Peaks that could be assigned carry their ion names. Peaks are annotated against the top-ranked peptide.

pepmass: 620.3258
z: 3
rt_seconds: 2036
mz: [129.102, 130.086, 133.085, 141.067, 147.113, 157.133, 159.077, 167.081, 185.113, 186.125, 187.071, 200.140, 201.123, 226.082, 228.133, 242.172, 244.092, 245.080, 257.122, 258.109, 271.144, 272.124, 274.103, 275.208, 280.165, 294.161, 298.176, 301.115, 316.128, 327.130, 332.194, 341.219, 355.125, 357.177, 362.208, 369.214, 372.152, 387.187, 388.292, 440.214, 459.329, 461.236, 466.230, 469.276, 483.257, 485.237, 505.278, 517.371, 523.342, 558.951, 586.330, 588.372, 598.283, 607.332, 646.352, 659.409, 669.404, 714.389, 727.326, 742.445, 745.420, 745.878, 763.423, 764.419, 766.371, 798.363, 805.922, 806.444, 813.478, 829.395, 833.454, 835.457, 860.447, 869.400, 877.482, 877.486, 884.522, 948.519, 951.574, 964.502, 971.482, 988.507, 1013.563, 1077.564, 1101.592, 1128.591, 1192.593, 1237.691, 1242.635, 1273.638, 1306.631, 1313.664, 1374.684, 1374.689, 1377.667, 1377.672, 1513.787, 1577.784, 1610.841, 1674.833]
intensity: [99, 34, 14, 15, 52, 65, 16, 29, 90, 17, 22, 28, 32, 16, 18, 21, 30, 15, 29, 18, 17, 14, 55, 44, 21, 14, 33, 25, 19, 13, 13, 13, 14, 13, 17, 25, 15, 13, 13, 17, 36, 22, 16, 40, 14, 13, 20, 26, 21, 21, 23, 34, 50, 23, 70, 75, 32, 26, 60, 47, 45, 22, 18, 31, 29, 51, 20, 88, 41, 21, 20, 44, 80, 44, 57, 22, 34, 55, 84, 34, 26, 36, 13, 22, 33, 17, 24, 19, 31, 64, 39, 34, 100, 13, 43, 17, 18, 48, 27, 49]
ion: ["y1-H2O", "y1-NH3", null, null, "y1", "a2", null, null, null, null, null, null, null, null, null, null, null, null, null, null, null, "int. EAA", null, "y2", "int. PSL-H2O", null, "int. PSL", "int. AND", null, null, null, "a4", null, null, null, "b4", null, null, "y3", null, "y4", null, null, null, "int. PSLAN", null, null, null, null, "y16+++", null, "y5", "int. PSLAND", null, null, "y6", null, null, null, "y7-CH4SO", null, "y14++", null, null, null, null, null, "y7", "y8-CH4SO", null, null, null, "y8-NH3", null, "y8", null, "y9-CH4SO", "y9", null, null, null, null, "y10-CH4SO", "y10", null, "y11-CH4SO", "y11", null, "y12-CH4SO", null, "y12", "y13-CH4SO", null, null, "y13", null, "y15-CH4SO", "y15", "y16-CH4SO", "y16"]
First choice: IAPSLANDEAAM[Oxidation]AEAIKK [0.99]
Formula: C79H135N21O28S | Calculated monoisotopic mass: 1857.9506 Da | Mass error: +2.7 ppm | Matched intensity: 45% | Cleavages seen: 16 of 17 | Neutral mass: 1857.956 Da | Stretches of unproven order: I1-A2

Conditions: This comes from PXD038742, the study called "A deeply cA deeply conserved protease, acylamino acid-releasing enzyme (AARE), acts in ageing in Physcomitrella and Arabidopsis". The study examines the role of acylamino acid-releasing enzymes (AARE), proteases acting on oxidized proteins, in plant ageing in the moss Physcomitrella and in Arabidopsis. Proteomics here covers immunoprecipitations of Citrine-tagged PpAARE isoforms from Physcomitrella protonema to identify the tagged protein and its interaction partners, including other AARE isoforms. Experimental condition: organism: Physcomitrella patens. Protease for the digest: trypsin. Source instrument: Q Exactive.